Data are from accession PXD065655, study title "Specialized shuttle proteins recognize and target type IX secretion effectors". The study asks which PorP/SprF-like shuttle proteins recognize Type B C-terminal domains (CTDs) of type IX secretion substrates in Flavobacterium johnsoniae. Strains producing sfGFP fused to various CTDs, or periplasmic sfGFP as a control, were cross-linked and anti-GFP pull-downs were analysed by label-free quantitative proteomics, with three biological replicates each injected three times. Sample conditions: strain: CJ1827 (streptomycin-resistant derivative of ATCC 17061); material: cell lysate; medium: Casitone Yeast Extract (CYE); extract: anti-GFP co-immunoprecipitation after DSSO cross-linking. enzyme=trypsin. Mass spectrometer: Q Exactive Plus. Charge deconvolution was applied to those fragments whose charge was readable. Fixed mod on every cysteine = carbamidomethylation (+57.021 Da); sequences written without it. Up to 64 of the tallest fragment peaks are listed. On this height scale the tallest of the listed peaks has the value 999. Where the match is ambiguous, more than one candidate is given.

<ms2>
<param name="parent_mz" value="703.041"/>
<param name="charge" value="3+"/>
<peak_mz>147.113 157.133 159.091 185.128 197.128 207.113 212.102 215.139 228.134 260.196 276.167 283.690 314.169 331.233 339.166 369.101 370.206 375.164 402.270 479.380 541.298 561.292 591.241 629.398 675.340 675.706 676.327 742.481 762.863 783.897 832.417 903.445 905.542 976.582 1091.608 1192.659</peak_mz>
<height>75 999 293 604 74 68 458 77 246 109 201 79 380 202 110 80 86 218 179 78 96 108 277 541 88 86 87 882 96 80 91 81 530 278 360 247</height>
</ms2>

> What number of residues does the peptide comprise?
Its length is 19 residues.

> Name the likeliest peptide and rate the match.
- AIEINPNYTN[Deamidated]AYLNLAALK	98%

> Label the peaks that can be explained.
147.11 y1
157.13 a2
185.13 b2
212.10 int(NP)
228.13 int(IN)
260.20 y2
314.17 b3
331.23 y3
370.21 int(NLAA)
375.16 int(PNY)
402.27 y4
541.30 b5
591.24 int(PNYTN[Deamidated])
629.40 y6
742.48 y7
832.42 y15-NH3^2
905.54 y8
976.58 y9
1091.61 y10
1192.66 y11

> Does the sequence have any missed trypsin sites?
No.

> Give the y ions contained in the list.
y1, y2, y3, y4, y6, y7, y8, y9, y10 and y11.

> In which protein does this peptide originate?
Tetratricopeptide repeat-containing protein (SAMN05444388_105333, A0A1M5PDG3), residues 325 to 343; it is shared, with other genes numbering 1.